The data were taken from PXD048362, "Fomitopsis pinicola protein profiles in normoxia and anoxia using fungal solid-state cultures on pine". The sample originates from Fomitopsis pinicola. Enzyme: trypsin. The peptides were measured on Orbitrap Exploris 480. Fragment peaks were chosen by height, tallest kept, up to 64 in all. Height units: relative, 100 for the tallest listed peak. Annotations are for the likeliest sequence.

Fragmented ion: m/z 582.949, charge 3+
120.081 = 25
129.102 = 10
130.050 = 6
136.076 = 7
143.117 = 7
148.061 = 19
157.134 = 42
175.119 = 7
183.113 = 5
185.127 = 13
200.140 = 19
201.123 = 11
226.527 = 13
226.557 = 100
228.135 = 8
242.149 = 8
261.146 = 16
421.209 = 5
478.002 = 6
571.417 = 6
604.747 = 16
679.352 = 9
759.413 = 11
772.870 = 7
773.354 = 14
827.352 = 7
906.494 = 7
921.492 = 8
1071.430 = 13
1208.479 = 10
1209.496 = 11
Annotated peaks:
m/z 175.12: y1 +R
m/z 827.35: y6
m/z 1071.43: y8 +DE
m/z 1208.48: y9 +H
m/z 604.75: y9++
m/z 185.13: b2 +AL
m/z 773.35: y12-NH3++
m/z 157.13: a2
m/z 120.08: imm. F
Candidates: {"ALQILHDEFEMNMR": 0.90}
Modified residues: none; Matched intensity: 33%; Backbone bonds with an ion: 5 of 13; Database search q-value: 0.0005; Protein match: L-lactate dehydrogenase (cytochrome) (DAEQUDRAFT_809145, A0A165SN93); Precursor neutral mass: 1745.825 Da; Stretches of unproven order: A1-L2, Q3-L5, D7-E8, F9-M13